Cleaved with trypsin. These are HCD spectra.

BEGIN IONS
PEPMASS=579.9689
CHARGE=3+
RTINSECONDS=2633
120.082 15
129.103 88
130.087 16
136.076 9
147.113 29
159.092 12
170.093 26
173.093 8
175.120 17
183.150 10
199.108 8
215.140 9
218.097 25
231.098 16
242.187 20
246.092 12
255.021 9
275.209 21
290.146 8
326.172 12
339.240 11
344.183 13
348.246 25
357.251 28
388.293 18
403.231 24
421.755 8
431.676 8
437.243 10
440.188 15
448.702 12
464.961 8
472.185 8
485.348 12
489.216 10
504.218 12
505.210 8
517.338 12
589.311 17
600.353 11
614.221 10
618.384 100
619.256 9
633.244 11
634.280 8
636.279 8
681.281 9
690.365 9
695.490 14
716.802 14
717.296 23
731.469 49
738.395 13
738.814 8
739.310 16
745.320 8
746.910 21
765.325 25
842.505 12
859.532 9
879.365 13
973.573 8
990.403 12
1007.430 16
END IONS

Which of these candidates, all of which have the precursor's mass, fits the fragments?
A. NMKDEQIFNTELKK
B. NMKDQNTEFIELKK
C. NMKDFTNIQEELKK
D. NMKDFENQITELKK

NMKDFENQITELKK, labeled D.

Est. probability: 99%
Ions assigned: immonium F = 120.08, y1-H2O+ = 129.10, y1-NH3+ = 130.09, y1+ = 147.11, int IT = 215.14, a2+ = 218.10, int TE = 231.10, int LK = 242.19, b2+ = 246.09, y2+ = 275.21, int ITE-H2O = 326.17, int ITE = 344.18, y3+ = 388.29, y7-NH3++ = 421.76, b7-NH3++ = 431.68, b7++ = 440.19, b4-NH3+ = 472.19, b4+ = 489.22, b8++ = 504.22, y4+ = 517.34, y5+ = 618.38, b5-NH3+ = 619.26, b5+ = 636.28, y6+ = 731.47, y12-NH3++ = 738.40, y12++ = 746.91, b6+ = 765.33, y7-NH3+ = 842.51, y7+ = 859.53, b7+ = 879.37, y8+ = 973.57, b8-NH3+ = 990.40, b8+ = 1007.43